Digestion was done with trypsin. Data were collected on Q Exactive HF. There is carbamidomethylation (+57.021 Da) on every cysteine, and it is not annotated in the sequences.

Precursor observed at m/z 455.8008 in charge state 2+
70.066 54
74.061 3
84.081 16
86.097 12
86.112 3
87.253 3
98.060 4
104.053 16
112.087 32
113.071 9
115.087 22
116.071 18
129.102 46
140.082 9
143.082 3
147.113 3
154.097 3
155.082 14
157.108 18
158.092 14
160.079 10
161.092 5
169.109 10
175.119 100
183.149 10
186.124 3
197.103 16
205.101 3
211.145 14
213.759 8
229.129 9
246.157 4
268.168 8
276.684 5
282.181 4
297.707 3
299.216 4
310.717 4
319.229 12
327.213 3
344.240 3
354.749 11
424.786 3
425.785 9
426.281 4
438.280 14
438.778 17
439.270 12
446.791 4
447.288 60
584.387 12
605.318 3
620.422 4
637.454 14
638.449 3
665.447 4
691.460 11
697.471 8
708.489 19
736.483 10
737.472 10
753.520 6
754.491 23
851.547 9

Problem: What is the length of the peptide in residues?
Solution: The peptide has 8 residues.

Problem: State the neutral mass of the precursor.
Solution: Multiplying (m/z − 1.00728) by 2 gives a neutral mass of 909.587 Da.

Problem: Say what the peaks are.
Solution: imm(P) (70.07), imm(K-NH3) (84.08), imm(L/I) (86.10), imm(R-NH3) (112.09), y1-H2O (157.11), y1-NH3 (158.09), y1 (175.12), int(PL-CO) (183.15), b2-NH3 (197.10), int(PL) (211.15), y2-NH3 (229.13), y2 (246.16), b5-NH3^2 (268.17), b5^2 (276.68), int(PLA) (282.18), a3 (299.22), b3 (327.21), b4-NH3 (438.28), y4-NH3 (439.27), prec-H2O^2 (446.79), prec-NH3^2 (447.29), y5 (584.39), a6 (637.45), b6 (665.45), y6 (697.47), a7 (708.49), b7 (736.48), y7-NH3 (737.47), y7 (754.49)

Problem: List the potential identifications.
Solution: RGIKPLAR, firm, 99%

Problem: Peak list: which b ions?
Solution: b3, b5, b6 and b7.

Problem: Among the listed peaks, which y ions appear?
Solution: y1, y2, y5, y6 and y7.

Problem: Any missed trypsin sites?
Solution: Yes, 1; the enzyme did not cut after R1.

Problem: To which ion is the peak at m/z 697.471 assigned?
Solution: The peak at m/z 697.471 belongs to y6, i.e. the last 6 residues (IKPLAR), charge 1+.